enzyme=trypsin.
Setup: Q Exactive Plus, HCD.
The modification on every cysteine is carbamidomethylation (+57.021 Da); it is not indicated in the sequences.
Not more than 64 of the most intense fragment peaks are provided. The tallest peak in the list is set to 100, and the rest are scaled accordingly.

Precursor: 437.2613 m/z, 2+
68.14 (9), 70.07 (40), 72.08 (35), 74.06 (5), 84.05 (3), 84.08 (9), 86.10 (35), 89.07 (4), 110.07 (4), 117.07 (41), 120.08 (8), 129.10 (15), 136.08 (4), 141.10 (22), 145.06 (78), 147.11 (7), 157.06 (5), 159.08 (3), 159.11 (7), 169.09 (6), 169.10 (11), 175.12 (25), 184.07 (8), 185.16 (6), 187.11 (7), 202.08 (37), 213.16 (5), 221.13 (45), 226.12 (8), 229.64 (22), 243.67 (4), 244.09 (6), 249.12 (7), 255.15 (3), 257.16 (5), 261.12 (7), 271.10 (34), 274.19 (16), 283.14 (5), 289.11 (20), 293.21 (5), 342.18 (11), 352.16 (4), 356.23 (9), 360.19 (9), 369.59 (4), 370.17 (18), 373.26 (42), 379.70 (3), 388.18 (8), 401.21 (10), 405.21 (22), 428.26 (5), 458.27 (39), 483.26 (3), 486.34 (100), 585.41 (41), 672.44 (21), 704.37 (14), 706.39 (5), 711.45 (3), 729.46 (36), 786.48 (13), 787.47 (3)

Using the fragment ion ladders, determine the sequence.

A neutral mass of 872.508 Da follows from the precursor at m/z 437.2613 with charge 2+.

y fragments, read from the C-terminus, starting with one water and one proton (19.018):
y1 175.12: +156.10 = R
y2 274.19: +99.07 = V
y3 373.26: +99.07 = V
y4 486.34: +113.08 = L/I
y5 585.41: +99.07 = V
y6 672.44: +87.03 = S
y7 729.46: +57.02 = G
y8 786.48: +57.02 = G
Delta (MH+ - last y): 87.04 = S

b series, N-terminal end first, starting from the mass of a proton (1.007):
b2 145.06: +144.05 = a gap that may be G + S (this step gives no order)
b3 202.08: +57.02 = G
b4 289.11: +87.03 = S
b5 388.18: +99.07 = V

The peptide that matches is SGGSVIVVR, with a calculated mass of 872.508 Da. The mass differences alone cannot distinguish L from I.

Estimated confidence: 99%
Annotation: [(72.08, "imm(V)"), (86.10, "imm(L/I)"), (117.07, "a2"), (145.06, "b2"), (159.11, "SV-CO internal"), (169.10, "SV-H2O internal"), (175.12, "y1"), (184.07, "b3-H2O"), (185.16, "VI-CO internal"), (187.11, "SV internal"), (202.08, "b3"), (213.16, "VI internal"), (243.67, "y4++"), (257.16, "y2-NH3"), (261.12, "a4"), (271.10, "b4-H2O"), (274.19, "y2"), (289.11, "b4"), (293.21, "y5++"), (356.23, "y3-NH3"), (360.19, "a5"), (370.17, "b5-H2O"), (373.26, "y3"), (388.18, "b5"), (428.26, "parent-H2O++"), (483.26, "b6-H2O"), (486.34, "y4"), (585.41, "y5"), (672.44, "y6"), (711.45, "y7-H2O"), (729.46, "y7"), (786.48, "y8")]